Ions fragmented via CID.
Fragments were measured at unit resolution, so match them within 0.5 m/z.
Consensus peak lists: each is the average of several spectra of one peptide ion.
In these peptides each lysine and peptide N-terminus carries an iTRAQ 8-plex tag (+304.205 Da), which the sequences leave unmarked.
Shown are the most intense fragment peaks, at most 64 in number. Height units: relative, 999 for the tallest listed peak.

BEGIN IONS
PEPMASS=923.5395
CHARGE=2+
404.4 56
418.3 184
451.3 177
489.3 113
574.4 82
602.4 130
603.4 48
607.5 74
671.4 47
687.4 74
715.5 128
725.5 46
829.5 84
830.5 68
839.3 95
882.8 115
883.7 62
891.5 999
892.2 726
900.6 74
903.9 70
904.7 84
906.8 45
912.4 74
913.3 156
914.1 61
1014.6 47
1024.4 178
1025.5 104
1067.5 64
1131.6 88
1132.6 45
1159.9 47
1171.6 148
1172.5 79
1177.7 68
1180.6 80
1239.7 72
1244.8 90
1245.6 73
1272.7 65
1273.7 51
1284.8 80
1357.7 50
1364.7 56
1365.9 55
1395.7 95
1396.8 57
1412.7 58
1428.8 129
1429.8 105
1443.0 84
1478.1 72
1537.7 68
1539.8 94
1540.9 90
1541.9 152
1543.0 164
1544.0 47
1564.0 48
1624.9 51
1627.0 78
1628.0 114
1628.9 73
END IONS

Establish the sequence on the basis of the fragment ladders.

The neutral mass of the precursor (m/z 923.5395, 2+) is 1845.064 Da.

y ladder, read from the C-terminal end, beginning with water plus a proton (19.018):
y1 451.3: +432.3 = K(+304.21)
y? 1131.6: +680.3 = a stretch of undetermined residues
y? 1244.8: +113.2 = L/I
y? 1357.7: +112.9 = L/I
y? 1428.8: +71.1 = A
Last y ion to whole peptide (MH+): 417.3 = L/I with the terminal +304.21

Start at 1.007 (a proton) and follow the b series from the N-terminus:
b1 418.3: +417.3 = L/I with the terminal +304.21
b2 489.3: +71.0 = A
b3 602.4: +113.1 = L/I
b4 715.5: +113.1 = L/I
b5 829.5: +114.0 = N
b6 900.6: +71.1 = A
b7 1014.6: +114.0 = N
b8 1177.7: +163.1 = Y
b10 1395.7: +218.0 = a mass that would fit A + F, or A + M(+15.99), or C + D, or M + S
Between the last b ion and the whole peptide (MH+ - H2O): 432.4 = K(+304.21)

Together the steps give LALLNANY{218.0}K, with each open stretch written as its mass. Any L could be I.

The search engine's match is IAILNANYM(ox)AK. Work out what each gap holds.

218.0 Da is M(ox)A, whose residues add up to 218.073.
Peptide mass: 1845.064 Da (calculated).

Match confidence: very high
Ion assignments: y1 (451.3); y7 (1131.6); y8 (1244.8); y9 (1357.7); y10 (1428.8); b1 (418.3); b2 (489.3); b3 (602.4); b4 (715.5); b5 (829.5); b6 (900.6); b7 (1014.6); b8 (1177.7); b10 (1395.7); a3 (574.4); b3 isotope (603.4); y7 isotope (1132.6); y8 isotope (1245.6); b10 isotope (1396.8); y10 isotope (1429.8)